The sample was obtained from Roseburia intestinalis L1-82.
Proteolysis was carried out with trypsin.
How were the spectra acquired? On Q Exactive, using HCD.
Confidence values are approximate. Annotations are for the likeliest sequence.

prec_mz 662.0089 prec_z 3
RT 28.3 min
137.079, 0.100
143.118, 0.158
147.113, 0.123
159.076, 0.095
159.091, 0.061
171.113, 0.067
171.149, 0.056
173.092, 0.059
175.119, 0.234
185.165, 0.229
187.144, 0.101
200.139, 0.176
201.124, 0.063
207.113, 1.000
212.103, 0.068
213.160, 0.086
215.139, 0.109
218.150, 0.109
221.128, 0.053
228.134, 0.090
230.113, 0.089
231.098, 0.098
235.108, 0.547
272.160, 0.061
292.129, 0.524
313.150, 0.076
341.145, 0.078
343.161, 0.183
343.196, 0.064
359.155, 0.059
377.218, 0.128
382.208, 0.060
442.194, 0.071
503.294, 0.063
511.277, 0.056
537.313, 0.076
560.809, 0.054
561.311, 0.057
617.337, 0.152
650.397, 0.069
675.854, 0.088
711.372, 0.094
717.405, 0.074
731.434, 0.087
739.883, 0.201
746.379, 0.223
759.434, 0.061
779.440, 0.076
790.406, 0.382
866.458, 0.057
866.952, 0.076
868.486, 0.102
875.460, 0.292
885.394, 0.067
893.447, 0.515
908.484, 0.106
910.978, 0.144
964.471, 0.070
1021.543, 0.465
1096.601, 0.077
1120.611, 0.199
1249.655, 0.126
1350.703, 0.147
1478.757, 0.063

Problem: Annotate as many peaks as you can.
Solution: 175.119 y1, 503.294 y4, 617.337 y5, 746.379 y6, 893.447 y7, 1021.543 y8, 511.277 y8²⁺, 1120.611 y9, 560.809 y9²⁺, 1249.655 y10, 1350.703 y11, 675.854 y11²⁺, 711.372 y12²⁺, 1478.757 y13, 739.883 y13²⁺, 790.406 y14²⁺, 875.460 y16²⁺, 910.978 y17²⁺, 235.108 b2, 292.129 b3, 866.458 y16-H2O²⁺, 866.952 y16-NH3²⁺, 207.113 a2, 143.118 internal GL-CO, 159.076 internal TG, 171.113 internal GL, 173.092 internal AT, 187.144 internal LT-CO, 201.124 internal SI, 212.103 internal TGA-H2O, 215.139 internal LT, 230.113 internal TGA, 231.098 internal TE, 272.160 internal GLT, 343.196 internal AGLT, 359.155 internal GATE, 561.311 y9²⁺ 13C

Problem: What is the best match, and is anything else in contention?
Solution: YAGLTGATEVKFENSIQR (confidence 99%)

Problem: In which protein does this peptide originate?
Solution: CRISPR system Cms endoribonuclease Csm3 (csm3, C7G6C5), residues 110 to 127.

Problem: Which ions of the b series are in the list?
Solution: b2 and b3.